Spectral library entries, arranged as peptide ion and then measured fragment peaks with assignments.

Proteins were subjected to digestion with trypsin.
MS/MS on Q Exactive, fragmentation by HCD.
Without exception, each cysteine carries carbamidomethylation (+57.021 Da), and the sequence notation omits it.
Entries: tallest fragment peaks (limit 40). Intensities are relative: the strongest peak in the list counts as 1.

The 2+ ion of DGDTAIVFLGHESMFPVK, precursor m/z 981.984
460.168 ; intensité 1.00 [b5]
1291.655 ; intensité 0.75 [y11]
1031.500 ; intensité 0.72 [y9]
343.235 ; intensité 0.70 [y3]
1390.723 ; intensité 0.67 [y12]
442.158 ; intensité 0.61 [b5-H2O]
573.252 ; intensité 0.57 [b6]
147.113 ; intensité 0.44 [y1]
1144.585 ; intensité 0.37 [y10]
120.081 ; intensité 0.35 [immonium F]
136.076 ; intensité 0.27
110.072 ; intensité 0.27 [immonium H]
672.320 ; intensité 0.26 [b7]
870.014 ; intensité 0.23
1049.495 ; intensité 0.23
949.422 ; intensité 0.23
129.103 ; intensité 0.22 [y1-H2O]
389.131 ; intensité 0.22 [b4]
974.478 ; intensité 0.21 [y8]
371.119 ; intensité 0.20 [b4-H2O]
802.355 ; intensité 0.19
490.306 ; intensité 0.19 [y4]
708.375 ; intensité 0.18 [y6]
1504.806 ; intensité 0.18 [y13 13C]
1048.493 ; intensité 0.18
288.083 ; intensité 0.18 [b3]
1503.814 ; intensité 0.17 [y13]
1620.755 ; intensité 0.17 [b15]
130.087 ; intensité 0.16 [y1-NH3]
175.119 ; intensité 0.16
197.129 ; intensité 0.16 [int. PV]
555.242 ; intensité 0.15 [b6-H2O]
169.134 ; intensité 0.15 [int. PV-CO]
689.270 ; intensité 0.14
695.867 ; intensité 0.14 [y12²⁺]
837.421 ; intensité 0.14 [y7]
1249.636 ; intensité 0.14
819.387 ; intensité 0.13 [b8]
559.240 ; intensité 0.12
101.072 ; intensité 0.11
Confidence: 0.99